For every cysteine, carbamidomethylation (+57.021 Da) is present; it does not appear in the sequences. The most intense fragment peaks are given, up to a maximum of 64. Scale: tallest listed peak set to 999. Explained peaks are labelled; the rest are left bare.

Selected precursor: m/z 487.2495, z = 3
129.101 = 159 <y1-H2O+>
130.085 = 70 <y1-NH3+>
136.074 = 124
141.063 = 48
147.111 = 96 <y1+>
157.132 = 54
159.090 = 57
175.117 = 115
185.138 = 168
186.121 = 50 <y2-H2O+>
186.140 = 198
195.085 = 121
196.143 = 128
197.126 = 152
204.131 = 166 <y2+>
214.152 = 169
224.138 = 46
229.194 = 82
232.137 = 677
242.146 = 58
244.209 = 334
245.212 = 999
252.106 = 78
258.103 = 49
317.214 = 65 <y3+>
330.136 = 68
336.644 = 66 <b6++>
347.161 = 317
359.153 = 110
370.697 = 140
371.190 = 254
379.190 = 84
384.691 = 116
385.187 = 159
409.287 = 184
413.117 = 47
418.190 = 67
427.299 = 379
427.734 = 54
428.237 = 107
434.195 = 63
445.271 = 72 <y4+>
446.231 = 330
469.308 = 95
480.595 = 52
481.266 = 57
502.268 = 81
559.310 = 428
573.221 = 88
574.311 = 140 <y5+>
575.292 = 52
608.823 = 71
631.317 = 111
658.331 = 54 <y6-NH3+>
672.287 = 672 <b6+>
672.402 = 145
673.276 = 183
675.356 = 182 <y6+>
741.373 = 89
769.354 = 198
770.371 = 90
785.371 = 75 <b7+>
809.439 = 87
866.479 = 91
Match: VARDDDITEQIGK
Estimated confidence: confident
Mods: none; Matched intensity: 19%; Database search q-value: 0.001

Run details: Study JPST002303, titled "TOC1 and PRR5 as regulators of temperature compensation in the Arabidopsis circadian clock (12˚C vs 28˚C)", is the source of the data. Derived from Arabidopsis thaliana. Digested with trypsin. Fragmentation: HCD; instrument: Orbitrap Exploris 480.